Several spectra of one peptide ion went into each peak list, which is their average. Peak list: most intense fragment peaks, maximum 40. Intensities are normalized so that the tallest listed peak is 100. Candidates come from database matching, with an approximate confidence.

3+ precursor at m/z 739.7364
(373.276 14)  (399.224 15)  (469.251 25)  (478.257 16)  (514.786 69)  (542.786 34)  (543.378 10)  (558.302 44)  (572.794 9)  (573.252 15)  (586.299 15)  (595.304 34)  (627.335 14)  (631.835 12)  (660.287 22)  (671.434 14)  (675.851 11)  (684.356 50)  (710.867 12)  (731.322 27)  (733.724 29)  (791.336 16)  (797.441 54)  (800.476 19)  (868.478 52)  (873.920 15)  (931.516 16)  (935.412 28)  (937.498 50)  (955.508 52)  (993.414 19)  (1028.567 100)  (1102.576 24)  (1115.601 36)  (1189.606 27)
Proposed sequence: RLEVEGLASFSPMEQAVLLK
Certainty: 99%
Chemical formula: C99H165N25O30S; Calculated mass: 2216.1875 Da; Residues the ladder does not order: R1-E5, A16-V17, L18-K20
Matched peaks:
373.28: y3
399.22: int. VEGL
469.25: b9-H2O++
478.26: b9++
514.79: y9++
542.79: b10-H2O++
543.38: y5
558.30: y10++
586.30: b11-H2O++
595.30: b11++
627.34: b5
631.84: y11++
671.43: y6
684.36: b6
710.87: y13++
733.72: parent-H2O+++
797.44: b7
800.48: y7
868.48: b8
931.52: y8
937.50: b9-H2O
955.51: b9
1028.57: y9
1102.58: b10
1115.60: y10
1189.61: b11

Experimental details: The sample was sourced from Zea mays. Tandem mass spectra were obtained by CID.